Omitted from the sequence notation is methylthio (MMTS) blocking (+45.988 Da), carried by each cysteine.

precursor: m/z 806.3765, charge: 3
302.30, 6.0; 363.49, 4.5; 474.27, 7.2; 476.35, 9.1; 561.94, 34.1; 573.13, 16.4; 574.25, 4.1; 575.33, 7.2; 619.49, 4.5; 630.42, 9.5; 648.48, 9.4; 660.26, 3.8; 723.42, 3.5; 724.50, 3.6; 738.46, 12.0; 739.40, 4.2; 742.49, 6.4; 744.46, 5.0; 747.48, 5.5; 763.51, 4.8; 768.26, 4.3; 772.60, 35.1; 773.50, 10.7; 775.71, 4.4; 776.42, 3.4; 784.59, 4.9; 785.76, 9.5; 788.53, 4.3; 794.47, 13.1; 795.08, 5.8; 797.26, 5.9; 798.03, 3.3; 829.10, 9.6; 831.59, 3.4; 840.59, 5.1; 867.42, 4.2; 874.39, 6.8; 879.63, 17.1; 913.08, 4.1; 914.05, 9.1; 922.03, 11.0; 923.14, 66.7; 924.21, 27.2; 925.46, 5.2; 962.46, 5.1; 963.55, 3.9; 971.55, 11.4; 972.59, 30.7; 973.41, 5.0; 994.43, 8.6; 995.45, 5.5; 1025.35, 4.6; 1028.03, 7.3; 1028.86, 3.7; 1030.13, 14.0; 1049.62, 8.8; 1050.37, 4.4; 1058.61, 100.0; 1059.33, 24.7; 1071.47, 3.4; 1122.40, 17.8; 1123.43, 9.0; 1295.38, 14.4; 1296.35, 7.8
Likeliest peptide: DWGDVSTLGNLDPTGEYVISTR with a sodium ion in place of a proton (+21.982 Da) (unlocalised), probability 90%
Neutral mass: 2416.108 Da
Interpreted peaks:
- y4, 476.35
- y10^2, 561.94
- b5, 573.13
- b5 13C, 574.25
- y5, 575.33
- y11^2, 630.42
- b12^2, 648.48
- b6, 660.26
- y6 or b14-H2O^2, 738.46
- y14^2, 772.60
- b15^2, 775.71
- y15^2, 829.10
- y7, 867.42
- b8, 874.39
- y16^2, 879.63
- y17-H2O^2, 914.05
- b17^2, 922.03
- y17^2, 923.14
- b18^2, 971.55
- y18^2, 972.59
- y9, 1025.35
- b19^2, 1028.03
- y19^2, 1030.13
- y20-H2O^2, 1049.62
- y20^2, 1058.61
- b20^2, 1071.47
- y10, 1122.40
- y10 13C, 1123.43
- b12, 1295.38
- b12 13C, 1296.35

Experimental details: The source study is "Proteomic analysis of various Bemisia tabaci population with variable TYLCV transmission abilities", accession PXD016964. Organism of origin: Bemisia tabaci. Whole-body proteomes of nine laboratory-reared whitefly populations from two cryptic species (MEAM1 and MED) differing in their ability to transmit Tomato yellow leaf curl virus were compared. The aim was to find insect and bacterial symbiont proteins associated with efficient virus transmission, with three biological and three technical replicates per population. Sample conditions: material: whole adult insects; medium: cotton seedlings. Digestion enzyme: trypsin. MS/MS acquired on LTQ Orbitrap Velos. Fragments were measured at unit resolution, so match them within 0.5 m/z.